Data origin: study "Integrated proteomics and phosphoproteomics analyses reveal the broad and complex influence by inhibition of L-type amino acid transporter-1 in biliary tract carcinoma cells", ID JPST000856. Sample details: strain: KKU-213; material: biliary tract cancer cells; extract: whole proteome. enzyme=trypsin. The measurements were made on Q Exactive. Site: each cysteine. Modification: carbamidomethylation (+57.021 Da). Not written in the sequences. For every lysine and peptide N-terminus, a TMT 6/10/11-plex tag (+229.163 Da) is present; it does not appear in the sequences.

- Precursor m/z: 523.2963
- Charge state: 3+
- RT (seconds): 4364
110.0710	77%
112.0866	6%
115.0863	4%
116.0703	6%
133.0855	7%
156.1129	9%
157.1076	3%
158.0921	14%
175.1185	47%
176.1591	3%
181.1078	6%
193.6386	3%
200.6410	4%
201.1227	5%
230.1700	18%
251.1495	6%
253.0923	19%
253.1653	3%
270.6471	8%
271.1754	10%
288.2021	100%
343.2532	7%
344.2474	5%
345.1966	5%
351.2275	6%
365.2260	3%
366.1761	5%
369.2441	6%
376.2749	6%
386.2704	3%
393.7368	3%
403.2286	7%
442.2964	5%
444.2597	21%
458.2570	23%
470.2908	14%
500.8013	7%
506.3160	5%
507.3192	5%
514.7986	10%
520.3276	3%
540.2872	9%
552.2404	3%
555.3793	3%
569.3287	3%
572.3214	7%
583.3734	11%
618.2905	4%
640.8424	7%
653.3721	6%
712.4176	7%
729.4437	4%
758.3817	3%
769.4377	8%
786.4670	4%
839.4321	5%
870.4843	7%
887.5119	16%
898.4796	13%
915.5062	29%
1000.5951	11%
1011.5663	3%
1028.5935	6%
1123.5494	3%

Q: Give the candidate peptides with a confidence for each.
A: RTLEGELHDLR
Match confidence: very high, 99%

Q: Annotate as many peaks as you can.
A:
imm(H) 110.0710
imm(R-NH3) 112.0866
y1-H2O+ 157.1076
y1-NH3+ 158.0921
y1+ 175.1185
b1++ 193.6386
intact tag 230.1700
internal LH 251.1495
internal HD 253.0923
y4++ 270.6471
y2-NH3+ 271.1754
y2+ 288.2021
b4++ 365.2260
internal LHD 366.1761
b1+ 386.2704
b5++ 393.7368
y3+ 403.2286
b6++ 458.2570
b2-NH3+ 470.2908
b7++ 514.7986
y4+ 540.2872
b3-NH3+ 583.3734
b9++ 640.8424
y5+ 653.3721
b4-NH3+ 712.4176
b4+ 729.4437
b5-NH3+ 769.4377
b5+ 786.4670
y7+ 839.4321
a6+ 887.5119
b6-NH3+ 898.4796
b6+ 915.5062
a7+ 1000.5951
b7-NH3+ 1011.5663
b7+ 1028.5935

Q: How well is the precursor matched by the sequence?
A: Theoretical m/z = 523.2966, thus error = -0.7 ppm.

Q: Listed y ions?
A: y1, y2, y3, y4, y5 and y7.

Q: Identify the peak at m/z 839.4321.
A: The peak at m/z 839.4321 is the ion y7+, which here means the last 7 residues (GELHDLR), charge 1+.